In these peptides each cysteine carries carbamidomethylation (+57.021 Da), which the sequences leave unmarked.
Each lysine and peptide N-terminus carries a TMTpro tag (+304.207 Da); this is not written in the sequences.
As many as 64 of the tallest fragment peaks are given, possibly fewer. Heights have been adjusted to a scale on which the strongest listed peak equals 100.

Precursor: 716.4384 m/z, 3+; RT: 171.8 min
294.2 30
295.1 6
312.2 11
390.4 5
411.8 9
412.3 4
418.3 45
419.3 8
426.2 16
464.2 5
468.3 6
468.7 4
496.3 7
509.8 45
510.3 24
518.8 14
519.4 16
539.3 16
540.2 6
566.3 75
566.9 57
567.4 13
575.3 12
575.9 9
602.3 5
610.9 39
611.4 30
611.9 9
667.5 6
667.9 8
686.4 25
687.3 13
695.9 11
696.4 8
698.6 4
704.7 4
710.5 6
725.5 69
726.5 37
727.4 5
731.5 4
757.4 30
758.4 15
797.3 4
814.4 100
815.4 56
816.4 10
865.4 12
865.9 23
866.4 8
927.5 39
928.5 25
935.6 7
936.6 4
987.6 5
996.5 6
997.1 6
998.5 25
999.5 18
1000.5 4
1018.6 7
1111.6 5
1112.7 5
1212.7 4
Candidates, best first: {"LPPLPLTLALGAFLNHR": "high"}
Molecular formula: C96[13C]7H168N24[15N]2O23
Monoisotopic mass: 2146.2951 Da
Precursor mass error: -0.8 ppm
Intensity explained: 70%
Taxon: Homo sapiens
Order not shown by the fragments: P2-L4, H16-R17
Fragment assignments:
294.2 30 y2-H2O
295.1 6 none
312.2 11 y2
390.4 5 a1
411.8 9 b5 2+
412.3 4 none
418.3 45 b1
419.3 8 b1 isotope
426.2 16 y3
464.2 5 y8 2+
468.3 6 none
468.7 4 none
496.3 7 none
509.8 45 none
510.3 24 none
518.8 14 none
519.4 16 none
539.3 16 y4
540.2 6 y4 isotope
566.3 75 b8-H2O 2+
566.9 57 none
567.4 13 none
575.3 12 b8 2+
575.9 9 none
602.3 5 none
610.9 39 b9 2+
611.4 30 none
611.9 9 none
667.5 6 b10 2+
667.9 8 none
686.4 25 y5
687.3 13 y5 isotope
695.9 11 b11 2+
696.4 8 none
698.6 4 none
704.7 4 none
710.5 6 none
725.5 69 b4
726.5 37 b4 isotope
727.4 5 none
731.5 4 b12 2+
757.4 30 y6
758.4 15 y6 isotope
797.3 4 y7-NH3
814.4 100 y7
815.4 56 y7 isotope
816.4 10 none
865.4 12 none
865.9 23 y16 2+
866.4 8 none
927.5 39 y8
928.5 25 y8 isotope
935.6 7 b6
936.6 4 b6 isotope
987.6 5 none
996.5 6 none
997.1 6 none
998.5 25 y9
999.5 18 y9 isotope
1000.5 4 none
1018.6 7 b7-H2O
1111.6 5 y10
1112.7 5 none
1212.7 4 y11

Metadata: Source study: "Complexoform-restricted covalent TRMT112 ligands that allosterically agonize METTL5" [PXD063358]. Sample species: Homo sapiens. The sample: strain: Ramos; material: cells; extract: streptavidin enrichment of probe-labelled proteins (protein-directed ABPP); method: TMT multiplex, MS3, Orbitrap; multiplexed conditions: DMSO or competitors FWG-1A, FWG-1B, FWG-2A, FWG-2B (50 µM, 3 h) followed by alkyne probes FWG-3A, FWG-3B, FWG-4A, FWG-4B (10 µM, 1 h); fraction: 06. Digestion protease: trypsin. Fragmentation method: CID. Fragment masses are of low resolution, good to about 0.5 m/z.